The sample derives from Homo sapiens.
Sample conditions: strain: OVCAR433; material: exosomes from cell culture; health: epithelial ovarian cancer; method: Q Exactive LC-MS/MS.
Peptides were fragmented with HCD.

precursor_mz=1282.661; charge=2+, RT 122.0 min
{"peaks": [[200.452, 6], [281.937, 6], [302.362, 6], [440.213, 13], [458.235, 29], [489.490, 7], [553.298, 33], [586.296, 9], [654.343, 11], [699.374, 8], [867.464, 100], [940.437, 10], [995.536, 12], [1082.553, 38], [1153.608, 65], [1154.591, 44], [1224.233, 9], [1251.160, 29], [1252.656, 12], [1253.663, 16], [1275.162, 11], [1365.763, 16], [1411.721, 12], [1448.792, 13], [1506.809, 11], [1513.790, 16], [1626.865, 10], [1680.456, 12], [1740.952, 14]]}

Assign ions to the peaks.
  458.235 y4
  586.296 y5 +Q
  699.374 y6 +L
  867.464 y8 +PA
  995.536 y9 +Q
  1082.553 y10 +S
  1153.608 y11 +A
  1252.656 y12 +V
  1365.763 y13 +L
  440.213 b4
  553.298 b5 +I
  654.343 b6 +T
  1411.721 b13
  1253.663 y12 M+1

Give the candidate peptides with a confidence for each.
PDVQITGNNIM[Oxidation]LVASQPALQGPER - secure

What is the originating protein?
Basement membrane-specific heparan sulfate proteoglycan core protein (HSPG2, P98160), residues 1433 to 1456.

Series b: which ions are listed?
b4, b5, b6 and b13.